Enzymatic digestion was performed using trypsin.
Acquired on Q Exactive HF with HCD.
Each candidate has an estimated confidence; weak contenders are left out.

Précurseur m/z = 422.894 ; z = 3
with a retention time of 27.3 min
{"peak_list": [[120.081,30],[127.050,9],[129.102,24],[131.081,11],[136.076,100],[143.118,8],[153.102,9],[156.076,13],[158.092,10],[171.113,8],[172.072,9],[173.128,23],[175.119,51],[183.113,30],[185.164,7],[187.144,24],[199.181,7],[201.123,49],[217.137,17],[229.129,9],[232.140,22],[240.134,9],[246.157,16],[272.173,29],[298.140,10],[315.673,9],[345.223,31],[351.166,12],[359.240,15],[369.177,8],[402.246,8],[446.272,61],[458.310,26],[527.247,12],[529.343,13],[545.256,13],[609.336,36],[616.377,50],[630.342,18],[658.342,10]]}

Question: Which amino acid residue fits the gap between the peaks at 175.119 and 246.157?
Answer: The distance between the peaks is 71.038, which fits the residue mass of alanine (A), 71.037.

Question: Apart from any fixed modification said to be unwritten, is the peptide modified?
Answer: Nope.

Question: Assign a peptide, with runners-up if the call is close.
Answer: {"KEAESIYSLAR": "firm"}

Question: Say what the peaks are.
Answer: {"Imm-Y": 136.076, "y1-NH3": 158.092, "y1": 175.119, "y2-NH3": 229.129, "b2-H2O": 240.134, "y2": 246.157, "y3": 359.240, "y4": 446.272, "b5-H2O": 527.247, "b5": 545.256, "y5": 609.336, "a6": 630.342, "b6": 658.342}